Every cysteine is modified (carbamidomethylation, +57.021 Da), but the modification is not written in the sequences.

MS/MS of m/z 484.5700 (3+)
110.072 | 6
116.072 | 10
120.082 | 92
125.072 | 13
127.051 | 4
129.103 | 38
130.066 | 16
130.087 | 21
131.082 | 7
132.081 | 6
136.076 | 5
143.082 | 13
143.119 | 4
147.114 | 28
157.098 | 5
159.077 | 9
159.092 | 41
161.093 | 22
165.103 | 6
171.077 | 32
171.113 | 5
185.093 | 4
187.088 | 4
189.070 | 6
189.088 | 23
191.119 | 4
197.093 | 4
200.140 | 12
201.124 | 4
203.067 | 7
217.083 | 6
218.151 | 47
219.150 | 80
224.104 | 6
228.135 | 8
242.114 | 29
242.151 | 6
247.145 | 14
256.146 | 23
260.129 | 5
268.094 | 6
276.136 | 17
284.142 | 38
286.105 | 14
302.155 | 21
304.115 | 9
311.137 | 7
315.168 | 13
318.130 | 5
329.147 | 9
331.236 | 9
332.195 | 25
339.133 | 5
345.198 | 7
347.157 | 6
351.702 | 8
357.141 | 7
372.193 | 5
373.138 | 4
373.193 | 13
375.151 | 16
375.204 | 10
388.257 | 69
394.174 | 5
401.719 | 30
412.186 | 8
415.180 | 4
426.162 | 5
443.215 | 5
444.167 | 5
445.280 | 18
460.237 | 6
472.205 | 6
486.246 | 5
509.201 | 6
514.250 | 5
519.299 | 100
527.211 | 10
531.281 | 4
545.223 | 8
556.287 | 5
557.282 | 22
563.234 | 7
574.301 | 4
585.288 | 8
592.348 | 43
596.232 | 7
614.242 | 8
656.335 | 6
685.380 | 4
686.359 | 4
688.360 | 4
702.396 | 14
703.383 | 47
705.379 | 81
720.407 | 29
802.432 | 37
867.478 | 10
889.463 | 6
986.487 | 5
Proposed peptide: TSASTDSPWMGLAK
Confidence: 99%
Close rivals: none
PTMs: none
Formula: C62H98N16O22S
Calculated mass: 1450.6762 Da
Taxon: Homo sapiens
Neutral mass: 1450.688 Da
Stretches of unproven order: T1-S2, A3-S4, T5-D6
Fragment assignments: y1 (147.11); y2 (218.15); y3 (331.24); y4 (388.26); y5 (519.30); y6 (705.38); y7 (802.43); y7^2 (401.72); y8 (889.46); b2 (189.09); b4 (347.16); b6 (563.23); y1-H2O (129.10); y1-NH3 (130.09); y2-H2O (200.14); y2-NH3 (201.12); y9-H2O (986.49); b2-H2O (171.08); b3-H2O (242.11); b4-H2O (329.15); b6-H2O (545.22); a2 (161.09); int. GLA (242.15); int. STD-H2O (286.11); int. MGL (302.16); int. STD (304.12); int. MGLA (373.19); int. WMG (375.15); int. PWM (415.18); int. PWMG (472.21); int. PWMGL (585.29); imm. W (159.09)

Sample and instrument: The sample was taken from Homo sapiens. Protease used: trypsin. Acquired with HCD fragmentation.